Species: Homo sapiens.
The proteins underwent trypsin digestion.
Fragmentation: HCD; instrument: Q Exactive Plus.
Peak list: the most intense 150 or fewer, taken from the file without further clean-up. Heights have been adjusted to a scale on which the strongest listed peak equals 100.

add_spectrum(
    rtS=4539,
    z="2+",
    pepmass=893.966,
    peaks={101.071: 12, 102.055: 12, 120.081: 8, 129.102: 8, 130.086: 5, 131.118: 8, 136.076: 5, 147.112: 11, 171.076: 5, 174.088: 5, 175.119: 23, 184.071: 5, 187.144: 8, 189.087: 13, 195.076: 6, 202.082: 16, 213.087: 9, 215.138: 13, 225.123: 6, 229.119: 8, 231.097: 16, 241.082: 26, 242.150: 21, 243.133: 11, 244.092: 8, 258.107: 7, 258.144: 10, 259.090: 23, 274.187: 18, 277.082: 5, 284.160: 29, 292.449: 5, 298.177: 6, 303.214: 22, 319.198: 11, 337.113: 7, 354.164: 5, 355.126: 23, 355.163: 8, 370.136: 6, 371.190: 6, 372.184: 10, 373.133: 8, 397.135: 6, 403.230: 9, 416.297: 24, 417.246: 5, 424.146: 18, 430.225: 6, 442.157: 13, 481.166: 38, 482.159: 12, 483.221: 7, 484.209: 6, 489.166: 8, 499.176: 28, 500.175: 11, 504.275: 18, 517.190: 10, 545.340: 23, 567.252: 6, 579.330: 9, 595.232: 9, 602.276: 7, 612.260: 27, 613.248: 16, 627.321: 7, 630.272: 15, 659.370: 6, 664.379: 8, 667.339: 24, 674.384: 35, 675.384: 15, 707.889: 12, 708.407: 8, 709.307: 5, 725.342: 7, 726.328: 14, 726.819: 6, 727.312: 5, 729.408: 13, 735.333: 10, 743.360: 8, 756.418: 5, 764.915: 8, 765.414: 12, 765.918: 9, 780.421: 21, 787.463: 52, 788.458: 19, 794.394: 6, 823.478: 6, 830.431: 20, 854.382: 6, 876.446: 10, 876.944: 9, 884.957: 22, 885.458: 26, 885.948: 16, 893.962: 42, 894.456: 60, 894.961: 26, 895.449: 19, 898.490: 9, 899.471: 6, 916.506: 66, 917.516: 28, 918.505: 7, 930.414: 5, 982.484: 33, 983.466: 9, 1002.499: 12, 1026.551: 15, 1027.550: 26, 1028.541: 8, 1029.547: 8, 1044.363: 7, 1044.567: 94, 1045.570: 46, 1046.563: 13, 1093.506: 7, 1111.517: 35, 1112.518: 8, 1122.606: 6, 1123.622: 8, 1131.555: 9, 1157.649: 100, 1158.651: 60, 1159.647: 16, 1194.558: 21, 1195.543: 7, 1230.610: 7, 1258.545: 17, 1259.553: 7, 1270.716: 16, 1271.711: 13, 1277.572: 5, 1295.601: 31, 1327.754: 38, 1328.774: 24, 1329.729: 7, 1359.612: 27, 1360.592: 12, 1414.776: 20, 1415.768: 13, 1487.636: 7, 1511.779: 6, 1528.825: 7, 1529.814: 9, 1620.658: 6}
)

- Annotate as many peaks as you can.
  * 101.071 = immonium Q
* 102.055 = a1
* 129.102 = y1-H2O
* 130.086 = y1-NH3
* 147.112 = y1
* 174.088 = NS-CO internal
* 184.071 = NS-H2O internal
* 202.082 = NS internal
* 215.138 = EL-CO internal
* 225.123 = EL-H2O internal
* 231.097 = a2
* 241.082 = b2-H2O
* 242.150 = LQ internal
* 243.133 = EL internal
* 244.092 = EN internal
* 258.107 = QE internal
* 258.144 = SGL internal
* 259.090 = b2
* 303.214 = y2
* 355.126 = b3-H2O
* 371.190 = LQE internal
* 372.184 = NSGL internal
* 373.133 = b3
* 416.297 = y3
* 442.157 = b4-H2O
* 499.176 = b5-H2O
* 500.175 = b5-H2O isotope
* 517.190 = b5
* 545.340 = y4
* 579.330 = y9^2
* 602.276 = a6
* 612.260 = b6-H2O
* 613.248 = b6-NH3
* 630.272 = b6
* 664.379 = y11^2
* 674.384 = y5
* 675.384 = y5 isotope
* 707.889 = y12^2
* 725.342 = b7-H2O
* 726.328 = b7-NH3
* 743.360 = b7
* 756.418 = y13-NH3^2
* 764.915 = y13^2
* 765.414 = y13^2 isotope
* 765.918 = y13^2 2nd isotope
* 787.463 = y6
* 854.382 = b8-NH3
* 884.957 = p-H2O^2
* 885.458 = p-H2O^2 isotope
* 893.962 = p^2
* 894.456 = p^2 isotope
* 894.961 = p^2 2nd isotope
* 898.490 = y7-H2O
* 899.471 = y7-NH3
* 916.506 = y7
* 917.516 = y7 isotope
* 1026.551 = y8-H2O
* 1027.550 = y8-NH3
* 1044.567 = y8
* 1045.570 = y8 isotope
* 1157.649 = y9
* 1158.651 = y9 isotope
* 1159.647 = y9 2nd isotope
* 1270.716 = y10
* 1271.711 = y10 isotope
* 1327.754 = y11
* 1414.776 = y12
* 1415.768 = y12 isotope
* 1511.779 = y13-NH3
* 1528.825 = y13

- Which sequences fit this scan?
  EENSGLLQELEELRK (prob. 0.99)
Likely interfering peptide: STLQTM(ox)ESDIYTEVR, 2+, precursor 894.92. Ions: y1 175.119, b2 189.087, y2 274.187, y3 403.230, b4 430.225, y4 504.275, y5 667.339, y6 780.421, y7 895.449, y8 982.484, y9 1111.517, y11 1359.612